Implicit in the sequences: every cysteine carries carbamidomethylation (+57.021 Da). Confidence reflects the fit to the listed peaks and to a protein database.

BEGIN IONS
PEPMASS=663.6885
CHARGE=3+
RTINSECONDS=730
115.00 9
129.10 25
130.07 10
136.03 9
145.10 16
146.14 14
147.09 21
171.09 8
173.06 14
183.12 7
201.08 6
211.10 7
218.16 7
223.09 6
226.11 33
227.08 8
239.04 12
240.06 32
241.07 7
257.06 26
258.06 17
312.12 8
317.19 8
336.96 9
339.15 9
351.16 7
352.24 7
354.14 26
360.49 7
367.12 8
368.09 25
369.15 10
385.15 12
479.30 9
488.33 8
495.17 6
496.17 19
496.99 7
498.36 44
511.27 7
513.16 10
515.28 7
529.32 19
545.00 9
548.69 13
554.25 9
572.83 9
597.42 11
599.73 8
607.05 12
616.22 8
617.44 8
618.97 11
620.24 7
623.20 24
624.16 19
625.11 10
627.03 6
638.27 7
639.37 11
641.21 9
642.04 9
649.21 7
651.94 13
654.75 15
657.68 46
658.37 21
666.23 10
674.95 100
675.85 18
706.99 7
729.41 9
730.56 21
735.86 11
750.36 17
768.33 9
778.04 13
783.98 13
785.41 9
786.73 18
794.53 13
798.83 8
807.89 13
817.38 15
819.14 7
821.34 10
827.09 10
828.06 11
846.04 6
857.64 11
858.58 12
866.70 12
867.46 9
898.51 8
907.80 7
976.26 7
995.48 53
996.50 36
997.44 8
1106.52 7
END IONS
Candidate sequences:
1) QQQQQPQQPIQKPDVAK | 0.99
Mods: none | Molecular formula: C85H141N27O28 | Precursor error: -0.1 ppm | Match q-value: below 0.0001 | Protein: RAB6-interacting golgin (Gorab, Q8IQQ4) | Residues: 61-77 | Protein's organism: Drosophila melanogaster | Observed mass: 1988.044 Da
Assigned peaks:
674.95  y12²⁺
995.48  y9
657.68  precursor-H2O³⁺
498.36  y9²⁺
996.50  y9+i
240.06  b2-NH3
257.06  b2
368.09  b3-NH3
129.10  y1-H2O or b2²⁺
147.09  y1
496.17  b4-NH3
529.32  y5
385.15  b3
639.37  y6-H2O
828.06  b14-H2O²⁺
513.16  b4
641.21  b5
785.41  y7
317.19  y3
898.51  y8
367.12  b3-H2O
617.44  y11-H2O²⁺
496.99  b4-NH3+i
218.16  y2
511.27  y5-H2O
495.17  b4-H2O
201.08  y2-NH3

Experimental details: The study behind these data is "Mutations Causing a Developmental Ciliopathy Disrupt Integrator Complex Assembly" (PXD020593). Species listed for the study: Drosophila melanogaster and Homo sapiens. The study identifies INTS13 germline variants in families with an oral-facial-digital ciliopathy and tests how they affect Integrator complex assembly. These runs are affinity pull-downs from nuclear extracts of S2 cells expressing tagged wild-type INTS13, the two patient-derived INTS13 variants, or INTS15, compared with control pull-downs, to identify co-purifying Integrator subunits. Conditions of this sample: strain: S2. The proteins were cleaved with trypsin. The instrument was Orbitrap Fusion. Expect fragment mass errors of up to 0.5 m/z.